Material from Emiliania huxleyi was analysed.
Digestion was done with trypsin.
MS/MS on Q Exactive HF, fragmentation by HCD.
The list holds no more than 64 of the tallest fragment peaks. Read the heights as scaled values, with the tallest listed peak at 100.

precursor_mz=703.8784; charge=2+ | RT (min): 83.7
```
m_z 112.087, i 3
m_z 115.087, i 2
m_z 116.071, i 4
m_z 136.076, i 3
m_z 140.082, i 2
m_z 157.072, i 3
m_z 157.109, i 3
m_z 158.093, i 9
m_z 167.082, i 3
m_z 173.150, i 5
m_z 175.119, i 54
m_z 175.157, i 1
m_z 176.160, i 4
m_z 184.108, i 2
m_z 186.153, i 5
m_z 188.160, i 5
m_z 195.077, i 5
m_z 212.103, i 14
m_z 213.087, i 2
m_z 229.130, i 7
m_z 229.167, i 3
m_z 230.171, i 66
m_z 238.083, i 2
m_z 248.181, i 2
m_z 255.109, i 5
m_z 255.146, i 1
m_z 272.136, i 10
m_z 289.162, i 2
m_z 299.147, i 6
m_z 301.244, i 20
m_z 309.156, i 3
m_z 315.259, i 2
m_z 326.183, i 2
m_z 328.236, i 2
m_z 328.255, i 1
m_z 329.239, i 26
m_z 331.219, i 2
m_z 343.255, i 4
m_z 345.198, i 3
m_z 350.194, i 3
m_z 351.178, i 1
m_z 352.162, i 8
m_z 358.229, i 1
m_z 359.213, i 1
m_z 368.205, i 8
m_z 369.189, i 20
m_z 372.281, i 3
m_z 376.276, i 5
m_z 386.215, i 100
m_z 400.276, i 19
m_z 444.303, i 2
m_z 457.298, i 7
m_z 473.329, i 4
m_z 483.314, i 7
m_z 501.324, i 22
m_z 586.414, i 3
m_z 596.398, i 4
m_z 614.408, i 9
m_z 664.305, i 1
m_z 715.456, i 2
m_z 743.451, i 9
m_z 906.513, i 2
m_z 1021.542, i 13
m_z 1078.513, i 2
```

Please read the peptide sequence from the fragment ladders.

A neutral mass of 1405.742 Da follows from the precursor at m/z 703.8784 with charge 2+.

The y series is read from the C-terminus and starts from water plus a proton (19.018):
y1 175.119: +156.101 = R
y2 289.162: +114.043 = N
y3 386.215: +97.053 = P
y5 664.305: +278.090 = a gap, perhaps D + Y, or F + M, or M + M(+15.99)
y 1078.513: +414.208 = a gap (residues unknown)
What is left from the last y ion to MH+: 328.24 = V with the terminal +229.16

From a start of one proton (1.007), the b ions read from the N-terminal end:
b1 329.239: +328.232 = V with the terminal +229.16
b2 400.276: +71.037 = A
b3 501.324: +101.048 = T
b4 614.408: +113.084 = L/I
b5 743.451: +129.043 = E
b6 906.513: +163.062 = Y
b7 1021.542: +115.029 = D
Last b -> MH+ - H2O (whole peptide): 367.20 = a gap (residues unknown)

For the matched peptide, [TMT6plex]-VATIEYDPNR, the calculated mass is 1405.740 Da. The mass differences alone cannot distinguish L from I.

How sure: 0.99
Annotation: 112.09 Imm-R-NH3; 136.08 Imm-Y; 157.11 y(1)-H2O; 158.09 y(1)-NH3; 175.12 y(1); 184.11 int. PN-CO; 212.10 int. PN; 213.09 int. DP; 230.17 whole tag; 272.14 y(2)-NH3; 289.16 y(2); 301.24 a(1); 329.24 b(1); 368.21 y(3)-H2O; 369.19 y(3)-NH3; 372.28 a(2); 386.22 y(3); 400.28 b(2); 473.33 a(3); 483.31 b(3)-H2O; 501.32 b(3); 586.41 a(4); 596.40 b(4)-H2O; 614.41 b(4); 664.31 y(5); 715.46 a(5); 743.45 b(5); 906.51 b(6); 1021.54 b(7); 1078.51 y(9)